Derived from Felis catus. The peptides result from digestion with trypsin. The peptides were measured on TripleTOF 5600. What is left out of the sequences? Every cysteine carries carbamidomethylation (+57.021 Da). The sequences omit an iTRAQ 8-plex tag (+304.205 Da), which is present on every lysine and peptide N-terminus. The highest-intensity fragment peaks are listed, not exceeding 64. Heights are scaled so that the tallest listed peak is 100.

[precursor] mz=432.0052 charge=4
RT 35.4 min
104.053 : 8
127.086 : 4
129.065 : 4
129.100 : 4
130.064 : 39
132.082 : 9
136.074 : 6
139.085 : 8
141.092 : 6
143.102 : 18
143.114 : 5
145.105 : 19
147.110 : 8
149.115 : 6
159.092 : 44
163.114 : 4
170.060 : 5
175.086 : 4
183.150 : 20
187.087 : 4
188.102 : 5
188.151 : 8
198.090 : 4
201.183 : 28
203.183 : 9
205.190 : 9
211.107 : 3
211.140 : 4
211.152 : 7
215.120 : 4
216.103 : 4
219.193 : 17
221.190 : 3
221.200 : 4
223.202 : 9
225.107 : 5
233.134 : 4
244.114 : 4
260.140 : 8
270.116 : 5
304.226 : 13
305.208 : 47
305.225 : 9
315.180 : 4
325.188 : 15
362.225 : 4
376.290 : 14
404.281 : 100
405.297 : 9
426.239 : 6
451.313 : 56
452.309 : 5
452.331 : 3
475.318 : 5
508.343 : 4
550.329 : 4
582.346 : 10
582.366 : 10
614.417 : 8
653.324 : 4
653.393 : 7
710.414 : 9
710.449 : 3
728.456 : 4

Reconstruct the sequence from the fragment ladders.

The uncharged mass of the precursor at m/z 432.0052 (4+) is 1723.992 Da.

y ladder as read from the C-terminus, with water plus a proton (19.018) as the base:
y1 451.313: +432.295 = K(+304.21)
y2 582.366: +131.053 = M
y3 653.393: +71.027 = A
y4 710.414: +57.021 = G
Remaining mass between the last y ion and MH+: 1014.58 = an unresolved gap

b-ion ladder, read starting at the N-terminus, from a single proton (1.007):
b1 404.281: +403.274 = V with the terminal +304.21
b3 614.417: +210.136 = a gap that could be L/I + P
b4 728.456: +114.039 = N

Between the cleavages of b 728.456 and y 710.414, by the precursor mass: 287.14 = a gap that could be M + R, or T + W

So far the sequence reads V(210.136 Da)N(287.14 Da)GAMK, with masses in place of the unread parts.

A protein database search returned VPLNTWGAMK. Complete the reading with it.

210.136 Da is PL, whose residues add up to 210.137.
287.14 Da is TW, whose residues add up to 287.127.
Whole peptide: calculated 1723.990 Da, measured 1723.992.

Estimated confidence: confident
Fragment ions:
404.281,b1
451.313,y1
159.092,imm W
325.188,int. PLN
376.290,a1
582.366,y2
710.414,y4
104.053,imm M
614.417,b3
653.393,y3
728.456,b4
710.449,b4-H2O